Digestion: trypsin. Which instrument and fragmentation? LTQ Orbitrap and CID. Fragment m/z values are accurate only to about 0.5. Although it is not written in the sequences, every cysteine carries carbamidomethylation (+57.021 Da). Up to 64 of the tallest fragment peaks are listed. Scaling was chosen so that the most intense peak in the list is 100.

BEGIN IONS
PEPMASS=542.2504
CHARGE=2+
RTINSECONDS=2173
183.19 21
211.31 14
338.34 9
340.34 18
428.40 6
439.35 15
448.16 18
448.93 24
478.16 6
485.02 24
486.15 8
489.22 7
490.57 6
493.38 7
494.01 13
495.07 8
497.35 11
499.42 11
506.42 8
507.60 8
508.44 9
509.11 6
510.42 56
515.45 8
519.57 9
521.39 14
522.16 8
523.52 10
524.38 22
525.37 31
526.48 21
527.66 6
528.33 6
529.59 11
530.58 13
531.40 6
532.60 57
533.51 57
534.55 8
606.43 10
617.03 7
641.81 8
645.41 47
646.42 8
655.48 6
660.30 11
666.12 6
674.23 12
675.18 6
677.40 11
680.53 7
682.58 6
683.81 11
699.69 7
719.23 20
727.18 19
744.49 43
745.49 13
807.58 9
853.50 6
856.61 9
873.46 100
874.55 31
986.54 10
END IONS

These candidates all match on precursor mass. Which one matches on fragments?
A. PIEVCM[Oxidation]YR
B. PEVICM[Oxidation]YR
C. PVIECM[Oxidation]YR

Candidate A. The number of matched b and y ions is 10 for A, 6 for B and 6 for C.

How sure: confident, 99%
Ions assigned: {"a2": 183.19, "b2": 211.31, "y2": 338.34, "b3": 340.34, "y6-H2O²⁺": 428.40, "b4": 439.35, "y7²⁺": 494.01, "y4": 645.41, "y4 13C": 646.42, "y5": 744.49, "y5 13C": 745.49, "y6": 873.46, "y6 13C": 874.55, "y7": 986.54}